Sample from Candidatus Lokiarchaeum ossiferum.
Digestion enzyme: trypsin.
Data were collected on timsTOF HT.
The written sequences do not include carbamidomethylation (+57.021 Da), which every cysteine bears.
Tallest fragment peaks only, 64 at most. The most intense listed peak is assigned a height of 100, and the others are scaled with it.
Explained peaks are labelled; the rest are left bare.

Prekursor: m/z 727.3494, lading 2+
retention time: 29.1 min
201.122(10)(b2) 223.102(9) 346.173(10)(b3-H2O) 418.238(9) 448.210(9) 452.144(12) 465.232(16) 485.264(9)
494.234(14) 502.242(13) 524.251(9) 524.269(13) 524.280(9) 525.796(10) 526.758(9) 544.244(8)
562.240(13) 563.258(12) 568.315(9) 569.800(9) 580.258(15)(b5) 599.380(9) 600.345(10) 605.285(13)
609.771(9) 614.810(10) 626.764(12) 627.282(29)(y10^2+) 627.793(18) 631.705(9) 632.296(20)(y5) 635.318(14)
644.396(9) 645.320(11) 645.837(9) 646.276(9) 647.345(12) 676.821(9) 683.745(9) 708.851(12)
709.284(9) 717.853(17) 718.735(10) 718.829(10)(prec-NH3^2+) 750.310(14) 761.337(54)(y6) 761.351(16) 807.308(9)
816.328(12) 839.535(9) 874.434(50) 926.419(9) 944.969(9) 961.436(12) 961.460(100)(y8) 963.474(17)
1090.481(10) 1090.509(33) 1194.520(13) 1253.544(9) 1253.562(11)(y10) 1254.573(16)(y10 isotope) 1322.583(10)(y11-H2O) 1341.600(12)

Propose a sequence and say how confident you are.
ISYESIENQDQK
P(correct): 0.99

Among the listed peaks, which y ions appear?
y5, y6, y8 and y10.

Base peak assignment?
The signal at m/z 961.460 corresponds to y8, namely the last 8 residues (SIENQDQK), charge 1+.